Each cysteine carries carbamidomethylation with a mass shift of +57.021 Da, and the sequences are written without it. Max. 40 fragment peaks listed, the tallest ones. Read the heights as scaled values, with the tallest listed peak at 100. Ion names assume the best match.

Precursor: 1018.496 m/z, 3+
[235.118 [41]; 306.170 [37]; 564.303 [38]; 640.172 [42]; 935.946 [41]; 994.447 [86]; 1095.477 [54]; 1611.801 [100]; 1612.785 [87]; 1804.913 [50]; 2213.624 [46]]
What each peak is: 994.45 is y(9), 1095.48 is y(10) +T, 1611.80 is b(15)
Likeliest peptide: FFHPRPAVETASGVDPHITPDDAYSQAK
Estimated confidence: 60%
Neutral mass: 3052.466 Da

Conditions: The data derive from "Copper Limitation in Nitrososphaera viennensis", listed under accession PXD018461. The sample was sourced from Nitrososphaera viennensis EN76. The protease here was trypsin. Measurements were performed with Q Exactive Plus as the instrument. Processing: isotope clusters collapsed and converted to charge 1; other peaks left as measured.